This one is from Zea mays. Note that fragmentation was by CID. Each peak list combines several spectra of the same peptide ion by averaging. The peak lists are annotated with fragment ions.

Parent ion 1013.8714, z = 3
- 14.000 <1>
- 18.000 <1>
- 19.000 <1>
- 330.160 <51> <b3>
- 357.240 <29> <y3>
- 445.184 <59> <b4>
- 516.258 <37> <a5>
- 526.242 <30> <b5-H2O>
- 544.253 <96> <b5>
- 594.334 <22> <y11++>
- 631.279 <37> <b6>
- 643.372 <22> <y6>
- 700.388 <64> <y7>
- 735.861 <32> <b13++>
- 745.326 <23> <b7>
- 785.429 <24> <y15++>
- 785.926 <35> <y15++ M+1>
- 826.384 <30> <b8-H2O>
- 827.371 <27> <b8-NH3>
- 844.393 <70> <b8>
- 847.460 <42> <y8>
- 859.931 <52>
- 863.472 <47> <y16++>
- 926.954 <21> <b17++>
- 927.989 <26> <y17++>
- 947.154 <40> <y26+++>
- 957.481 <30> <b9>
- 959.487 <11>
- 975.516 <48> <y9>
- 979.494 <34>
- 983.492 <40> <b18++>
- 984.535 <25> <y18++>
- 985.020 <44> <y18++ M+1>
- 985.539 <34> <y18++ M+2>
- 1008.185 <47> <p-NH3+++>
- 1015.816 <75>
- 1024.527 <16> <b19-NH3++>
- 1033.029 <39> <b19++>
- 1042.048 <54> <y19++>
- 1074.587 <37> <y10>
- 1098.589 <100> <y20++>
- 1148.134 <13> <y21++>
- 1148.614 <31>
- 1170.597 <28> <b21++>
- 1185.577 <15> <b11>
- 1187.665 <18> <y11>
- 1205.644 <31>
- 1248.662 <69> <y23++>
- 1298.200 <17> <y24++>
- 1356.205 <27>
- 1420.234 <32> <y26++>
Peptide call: TVEDVSNVLDLERPDGIIVQFGGQTPLK
ID confidence: 99%
Calculated monoisotopic mass: 3038.5924 Da
Backbone bonds with an ion: 19 of 27